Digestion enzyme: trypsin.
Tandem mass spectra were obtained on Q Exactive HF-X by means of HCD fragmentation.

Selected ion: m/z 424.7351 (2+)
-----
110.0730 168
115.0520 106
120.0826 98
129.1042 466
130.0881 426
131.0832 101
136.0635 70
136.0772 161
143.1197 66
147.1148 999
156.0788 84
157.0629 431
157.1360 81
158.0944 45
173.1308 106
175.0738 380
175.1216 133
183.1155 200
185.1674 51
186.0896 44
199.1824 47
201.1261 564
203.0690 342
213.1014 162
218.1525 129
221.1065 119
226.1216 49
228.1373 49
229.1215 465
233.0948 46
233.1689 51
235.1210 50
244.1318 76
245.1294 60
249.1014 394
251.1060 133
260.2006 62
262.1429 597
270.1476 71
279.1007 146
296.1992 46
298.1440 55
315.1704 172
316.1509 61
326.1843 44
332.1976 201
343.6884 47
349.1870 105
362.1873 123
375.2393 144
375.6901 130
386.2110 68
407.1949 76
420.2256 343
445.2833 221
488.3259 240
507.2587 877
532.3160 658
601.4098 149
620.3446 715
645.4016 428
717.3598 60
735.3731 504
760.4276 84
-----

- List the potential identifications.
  {"LDLSASSR": "99%"}

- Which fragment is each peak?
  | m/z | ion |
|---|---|
| 158.0944 | y1-NH3 |
| 175.1216 | y1 |
| 201.1261 | a2 |
| 229.1215 | b2 |
| 245.1294 | y2-NH3 |
| 349.1870 | y3 |
| 420.2256 | y4 |
| 507.2587 | y5 |
| 620.3446 | y6 |
| 717.3598 | y7-H2O |
| 735.3731 | y7 |

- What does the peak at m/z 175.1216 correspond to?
  m/z 175.1216 = y1; the last residue (R), charge 1+.

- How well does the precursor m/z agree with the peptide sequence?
  Theoretical m/z = 424.7272, thus error = +18.5 ppm.

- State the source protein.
  Cysteine desulfurase family protein (RAK27_16265, A0AAW9JX89, Carnobacterium maltaromaticum), residues 185 to 192.